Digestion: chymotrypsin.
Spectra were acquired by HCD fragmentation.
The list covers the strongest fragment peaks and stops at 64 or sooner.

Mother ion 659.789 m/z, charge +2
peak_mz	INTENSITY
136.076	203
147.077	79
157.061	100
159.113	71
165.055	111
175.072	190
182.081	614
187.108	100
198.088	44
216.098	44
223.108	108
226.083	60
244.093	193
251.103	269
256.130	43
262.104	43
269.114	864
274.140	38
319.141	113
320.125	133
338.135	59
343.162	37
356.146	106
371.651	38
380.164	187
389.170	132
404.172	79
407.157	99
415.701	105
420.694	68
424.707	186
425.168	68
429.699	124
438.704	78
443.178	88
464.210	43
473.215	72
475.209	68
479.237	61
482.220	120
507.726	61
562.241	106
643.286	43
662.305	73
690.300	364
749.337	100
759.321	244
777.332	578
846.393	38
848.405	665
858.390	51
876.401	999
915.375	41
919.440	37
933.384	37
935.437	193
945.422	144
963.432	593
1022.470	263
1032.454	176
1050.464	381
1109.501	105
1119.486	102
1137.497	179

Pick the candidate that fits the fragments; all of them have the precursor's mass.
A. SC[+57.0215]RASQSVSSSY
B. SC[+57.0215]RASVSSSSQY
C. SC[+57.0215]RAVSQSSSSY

Choice A, SC[+57.0215]RASQSVSSSY. Matched b and y ions stand at 16 for A, 5 for B and 12 for C.

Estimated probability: 99%
Ions assigned: 182.081 = y1; 269.114 = y2; 356.146 = y3; 443.178 = y4; 404.172 = b3; 475.209 = b4; 562.241 = b5; 690.300 = b6; 777.332 = b7; 389.170 = b7²⁺; 876.401 = b8; 438.704 = b8²⁺; 963.432 = b9; 482.220 = b9²⁺; 1050.464 = b10; 1137.497 = b11; 251.103 = y2-H2O; 338.135 = y3-H2O; 425.168 = y4-H2O; 759.321 = b7-H2O; 380.164 = b7-H2O²⁺; 858.390 = b8-H2O; 429.699 = b8-H2O²⁺; 945.422 = b9-H2O; 473.215 = b9-H2O²⁺; 1032.454 = b10-H2O; 1119.486 = b11-H2O; 662.305 = a6; 749.337 = a7; 848.405 = a8; 935.437 = a9; 1022.470 = a10; 1109.501 = a11; 147.077 = internal SS-CO; 157.061 = internal SS-H2O; 159.113 = internal SV-CO; 175.072 = internal SS; 187.108 = internal SV; 198.088 = internal SQ-H2O; 216.098 = internal SQ; 244.093 = internal SSS-H2O; 256.130 = internal SVS-H2O; 262.104 = internal SSS; 274.140 = internal SVS; 136.076 = immonium Y